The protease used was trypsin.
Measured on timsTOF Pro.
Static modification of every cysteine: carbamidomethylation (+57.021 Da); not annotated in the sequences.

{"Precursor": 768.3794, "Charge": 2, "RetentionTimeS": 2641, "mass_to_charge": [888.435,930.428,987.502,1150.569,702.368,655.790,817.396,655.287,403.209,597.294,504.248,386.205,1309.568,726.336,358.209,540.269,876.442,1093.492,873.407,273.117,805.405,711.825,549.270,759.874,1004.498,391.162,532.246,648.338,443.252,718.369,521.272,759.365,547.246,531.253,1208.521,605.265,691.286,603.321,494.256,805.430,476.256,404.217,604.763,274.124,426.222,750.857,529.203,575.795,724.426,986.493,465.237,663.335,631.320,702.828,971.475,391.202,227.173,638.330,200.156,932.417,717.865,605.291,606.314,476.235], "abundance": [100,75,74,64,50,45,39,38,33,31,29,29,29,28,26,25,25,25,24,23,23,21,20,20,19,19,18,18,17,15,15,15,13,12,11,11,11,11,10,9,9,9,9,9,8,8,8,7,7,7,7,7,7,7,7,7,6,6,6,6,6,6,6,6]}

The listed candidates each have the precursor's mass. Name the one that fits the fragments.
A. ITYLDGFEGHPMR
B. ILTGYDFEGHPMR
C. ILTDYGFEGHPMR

Choose C, ILTDYGFEGHPMR.

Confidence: strong
Labelled peaks: 930.428 -> y8+; 655.790 -> y11++ iso1; 655.287 -> y11++; 403.209 -> y3+; 597.294 -> y5+; 1309.568 -> y11+; 726.336 -> y6+; 540.269 -> y4+; 1093.492 -> y9+; 873.407 -> y7+; 711.825 -> y12++; 391.162 -> internal-GFEG; 443.252 -> b4+; 759.365 -> parent-H2O++; 547.246 -> y9++; 1208.521 -> y10+; 605.265 -> y10++ iso1; 604.763 -> y10++; 663.335 -> b6+; 702.828 -> y12-H2O++; 227.173 -> b2+; 606.314 -> b5+